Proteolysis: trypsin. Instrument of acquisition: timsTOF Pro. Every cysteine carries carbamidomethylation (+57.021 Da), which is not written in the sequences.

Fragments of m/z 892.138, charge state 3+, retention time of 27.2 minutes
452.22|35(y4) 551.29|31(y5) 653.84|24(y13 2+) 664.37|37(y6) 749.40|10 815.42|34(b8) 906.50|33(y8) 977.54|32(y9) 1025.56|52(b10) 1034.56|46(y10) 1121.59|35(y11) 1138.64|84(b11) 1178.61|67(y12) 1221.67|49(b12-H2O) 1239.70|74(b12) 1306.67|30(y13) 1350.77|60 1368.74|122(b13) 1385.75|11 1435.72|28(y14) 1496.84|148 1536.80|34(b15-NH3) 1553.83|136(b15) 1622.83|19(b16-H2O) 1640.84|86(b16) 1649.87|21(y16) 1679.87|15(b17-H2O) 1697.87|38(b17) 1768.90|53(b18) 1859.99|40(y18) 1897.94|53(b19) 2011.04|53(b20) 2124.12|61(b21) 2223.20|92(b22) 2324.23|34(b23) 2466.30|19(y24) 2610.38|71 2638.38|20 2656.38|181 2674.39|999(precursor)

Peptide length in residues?
The peptide is 26 residues long.

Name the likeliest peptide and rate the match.
1. HAPIHTSAPLLTEQGSGAEILVTGM(+15.99)K (prob. 99%)

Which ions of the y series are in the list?
y4, y5, y6, y8, y9, y10, y11, y12, y13, y14, y16, y18 and y24.

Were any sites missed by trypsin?
Zero missed sites.

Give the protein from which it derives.
ATP synthase subunit beta (AM587_10013144, W2GK80), residues 131 to 156.

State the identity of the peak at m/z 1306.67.
m/z 1306.67 is labelled y13, which refers to the last 13 residues (QGSGAEILVTGMK), charge 1+.